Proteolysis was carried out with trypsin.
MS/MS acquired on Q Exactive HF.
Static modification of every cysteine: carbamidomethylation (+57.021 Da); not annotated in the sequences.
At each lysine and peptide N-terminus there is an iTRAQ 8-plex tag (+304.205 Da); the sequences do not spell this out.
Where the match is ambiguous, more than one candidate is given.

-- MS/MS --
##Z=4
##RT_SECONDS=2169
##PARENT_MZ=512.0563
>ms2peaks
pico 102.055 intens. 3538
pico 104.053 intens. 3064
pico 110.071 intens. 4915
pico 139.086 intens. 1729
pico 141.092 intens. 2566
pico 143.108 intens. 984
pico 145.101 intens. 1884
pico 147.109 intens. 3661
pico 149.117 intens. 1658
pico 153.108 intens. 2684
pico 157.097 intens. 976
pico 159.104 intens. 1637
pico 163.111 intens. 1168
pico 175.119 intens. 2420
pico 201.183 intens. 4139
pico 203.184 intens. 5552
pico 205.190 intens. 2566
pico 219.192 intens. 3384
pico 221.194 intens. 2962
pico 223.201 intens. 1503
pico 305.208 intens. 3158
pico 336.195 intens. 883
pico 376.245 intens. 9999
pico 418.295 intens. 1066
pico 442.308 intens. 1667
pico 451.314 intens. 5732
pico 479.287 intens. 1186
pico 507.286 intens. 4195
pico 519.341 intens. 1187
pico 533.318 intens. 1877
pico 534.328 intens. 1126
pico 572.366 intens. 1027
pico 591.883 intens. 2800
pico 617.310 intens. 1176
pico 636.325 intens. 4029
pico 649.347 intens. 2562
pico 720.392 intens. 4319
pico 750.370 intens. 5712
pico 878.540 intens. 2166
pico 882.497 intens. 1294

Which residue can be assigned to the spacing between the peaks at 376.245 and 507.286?
The spacing comes out at 131.041. That corresponds to methionine (M), residue mass 131.040.

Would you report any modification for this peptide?
No reportable modification.

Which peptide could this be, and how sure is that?
AMENIGELKK, 0.99

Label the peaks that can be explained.
451.314  y1 +K
442.308  y2^2 +K
591.883  y5^2 +GEL
376.245  b1 +A
507.286  b2 +M
636.325  b3 +E
750.370  b4 +N
479.287  a2
102.055  imm. E
104.053  imm. M
305.208  intact tag

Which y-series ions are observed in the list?
y1, y2 and y5.